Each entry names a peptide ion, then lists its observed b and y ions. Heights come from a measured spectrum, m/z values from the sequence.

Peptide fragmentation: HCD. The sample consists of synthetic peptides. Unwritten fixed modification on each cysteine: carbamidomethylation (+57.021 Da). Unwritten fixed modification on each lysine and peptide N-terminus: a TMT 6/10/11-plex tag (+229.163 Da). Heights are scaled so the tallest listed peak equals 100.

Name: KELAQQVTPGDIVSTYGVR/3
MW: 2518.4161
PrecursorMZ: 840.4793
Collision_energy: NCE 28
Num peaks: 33
175.1190 3 y1
331.2088 1 y3
358.7390 4 b2++
415.2810 5 b3++
450.7996 6 b4++
494.2722 1 y4
514.8289 15 b5++
578.8582 60 b6++
582.3064 20 y11++
595.3198 1 y5
628.3923 75 b7++
632.8303 10 y12++
678.9162 100 b8++
682.3519 7 y6
727.4426 1 b9++
755.9533 1 b10++
781.4203 8 y7
813.4668 11 b11++
870.0088 5 b12++
894.5043 8 y8
900.5919 4 b4
919.5430 3 b13++
1009.5313 2 y9
1028.6505 3 b5
1066.5527 4 y10
1156.7090 3 b6
1163.6055 48 y11
1173.1594 1 b18++
1255.7775 4 b7
1264.6532 19 y12
1356.8251 5 b8
1363.7216 5 y13
1491.7802 1 y14

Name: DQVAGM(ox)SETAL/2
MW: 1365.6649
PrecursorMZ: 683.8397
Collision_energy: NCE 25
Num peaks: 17
132.1019 8 y1
203.1390 26 y2
304.1867 19 y3
345.1971 3 b1
433.2293 3 y4
473.2557 9 b2
520.2613 4 y5
572.3242 53 b3
643.3613 77 b4
700.3827 32 b5
724.3182 4 y7
795.3553 3 y8
847.4181 100 b6
934.4501 19 b7
1063.4928 39 b8
1164.5404 17 b9
1235.5775 5 b10

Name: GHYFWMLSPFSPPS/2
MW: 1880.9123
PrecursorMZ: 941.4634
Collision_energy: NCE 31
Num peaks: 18
203.1026 22 y2
300.1554 100 y3
387.1874 8 y4
424.2506 3 b2
582.7968 6 b7++
587.3139 6 b3
626.3127 7 b8++
631.3086 6 y6
674.8391 3 b9++
718.3406 1 y7
734.3823 11 b4
748.3734 1 b10++
920.4617 9 b5
1051.5021 12 b6
1164.5862 13 b7
1251.6182 16 b8
1495.7394 2 b10
1582.7714 3 b11

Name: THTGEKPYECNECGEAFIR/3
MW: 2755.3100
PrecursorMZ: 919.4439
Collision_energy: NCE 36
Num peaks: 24
175.1190 100 y1
288.2030 22 y2
331.2179 44 b1
468.2768 31 b2
506.3085 43 y4
556.8268 68 b6++
569.3245 18 b3
686.8849 13 b8++
692.3726 12 y6
755.3885 46 b5
852.4033 50 y7
888.4430 17 b11++
952.9643 28 b12++
1001.4716 40 y14++
1094.5037 47 y16++
1095.4888 15 y9
1126.0116 34 b15++
1145.0275 29 y17++
1161.5302 30 b16++
1213.5570 35 y18++
1255.5194 50 y10
1291.6064 23 b18++
1384.5620 14 y11
1644.6781 68 y13

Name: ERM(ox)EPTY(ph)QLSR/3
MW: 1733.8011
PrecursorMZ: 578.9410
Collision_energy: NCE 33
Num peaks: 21
175.1190 37 y1
258.1606 15 b2++
262.1510 19 y2
331.6783 12 b3++
359.2128 7 b1
375.2350 8 y3
396.1996 100 b4++
444.7260 2 b5++
472.7155 32 y7++
495.2498 3 b6++
503.2936 9 y4
515.3139 3 b2
616.7646 5 b7++
680.7939 25 b8++
688.8051 3 y10++
737.3359 10 b9++
746.3233 11 y5
780.8520 7 b10++
847.3710 7 y6
944.4237 84 y7
1073.4663 5 y8

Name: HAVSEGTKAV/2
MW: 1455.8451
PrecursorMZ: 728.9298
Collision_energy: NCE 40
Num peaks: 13
367.2291 100 b1
438.2662 99 b2
537.3347 53 b3
546.3813 19 y3
634.8718 18 b8++
647.4290 15 y4
670.3903 13 b9++
704.4504 42 y5
753.4092 24 b5
833.4930 14 y6
920.5250 59 y7
1019.5934 42 y8
1090.6306 54 y9

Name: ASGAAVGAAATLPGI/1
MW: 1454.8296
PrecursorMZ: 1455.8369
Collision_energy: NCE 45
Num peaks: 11
286.1761 6 y3
301.2073 28 b1
388.2393 25 b2
445.2608 54 b3
516.2979 100 b4
587.3350 70 b5
686.4034 24 b6
743.4249 32 b7
814.4620 17 b8
885.4991 7 b9
956.5363 1 b10

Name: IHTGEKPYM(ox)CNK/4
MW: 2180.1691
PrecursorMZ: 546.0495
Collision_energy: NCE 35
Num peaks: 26
240.6602 12 b2++
291.1841 9 b3++
319.6948 9 b4++
325.6783 5 y3++
343.2543 26 b1
375.5658 53 b6+++
376.2757 58 y1
384.2161 17 b5++
399.1960 6 y4++
407.9167 19 b7+++
462.2711 24 b8+++
480.3132 24 b2
480.7277 2 y5++
490.3187 36 y2
511.2830 5 b9+++
529.2540 12 y6++
562.8450 100 b6++
611.3714 4 b7++
650.3493 60 y3
692.9031 16 b8++
766.4208 7 b9++
767.4249 13 b5
797.3847 5 y4
800.9150 7 y9++
960.4481 5 y5
1057.5009 5 y6

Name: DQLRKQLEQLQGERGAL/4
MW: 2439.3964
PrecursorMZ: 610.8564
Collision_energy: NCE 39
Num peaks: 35
132.1019 49 y1
203.1390 12 y2
260.1605 2 y3
345.1971 100 b1
367.2378 7 b5+++
371.7241 13 b4++
409.9240 9 b6+++
416.2616 30 y4
447.6187 7 b7+++
473.2557 42 b2
490.6329 63 b8+++
533.3190 75 b9+++
545.3042 9 y5
550.3530 10 b5++
571.0137 22 b10+++
586.3398 15 b3
602.3256 73 y6
613.7000 39 b11+++
614.3823 15 b6++
632.7071 20 b12+++
656.7233 5 y15+++
670.9244 5 b7++
675.7213 31 b13+++
699.4094 21 y16+++
730.3842 51 y7
735.4457 19 b8++
742.4409 7 b4
799.4749 23 b9++
843.4683 25 y8
849.9886 5 y13++
856.0170 5 b10++
920.0463 5 b11++
971.5269 22 y9
1100.5695 8 y10
1213.6536 4 y11